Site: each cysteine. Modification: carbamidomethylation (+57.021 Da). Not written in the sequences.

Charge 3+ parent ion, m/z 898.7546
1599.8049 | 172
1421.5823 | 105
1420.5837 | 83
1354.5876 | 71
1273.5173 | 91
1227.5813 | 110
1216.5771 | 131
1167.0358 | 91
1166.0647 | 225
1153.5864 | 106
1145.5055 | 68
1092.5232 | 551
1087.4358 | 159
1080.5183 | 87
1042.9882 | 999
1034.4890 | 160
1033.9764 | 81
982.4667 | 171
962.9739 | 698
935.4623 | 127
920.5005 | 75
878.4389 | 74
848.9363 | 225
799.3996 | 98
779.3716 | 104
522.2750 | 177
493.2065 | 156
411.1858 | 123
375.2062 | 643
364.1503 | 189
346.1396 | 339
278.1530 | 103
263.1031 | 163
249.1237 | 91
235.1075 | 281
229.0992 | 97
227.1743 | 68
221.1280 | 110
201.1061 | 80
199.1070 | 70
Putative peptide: DFTFVCPTEIISFSDREQEFAR [good, 90%]
Modified residues: only the fixed ones
Monoisotopic mass: 2693.2432 Da
Explained intensity: 65%
Bond coverage: 9 of 21
Protein's organism: Trichuris suis
Order not shown by the fragments: D1-F2, P7-E9, I10-D15, E17-Q18, E19-R22
Explained peaks:
y4: 522.2750
y6: 779.3716
y7: 935.4623
y13(2+): 799.3996
y16(2+): 962.9739
y17(2+): 1042.9882
y18(2+): 1092.5232
y19(2+): 1166.0647
y20(2+): 1216.5771
b2: 263.1031
b3: 364.1503
y11-NH3: 1354.5876
y17-H2O(2+): 1033.9764
y17-NH3(2+): 1034.4890
b3-H2O: 346.1396
b4-H2O: 493.2065
a2: 235.1075
int. PT: 199.1070
int. FT-CO: 221.1280
int. II: 227.1743
int. FT: 249.1237

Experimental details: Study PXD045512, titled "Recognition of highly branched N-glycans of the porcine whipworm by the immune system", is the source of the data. Sample species: Trichuris suis. The proteins had been digested by trypsin. Instrument used: Q Exactive.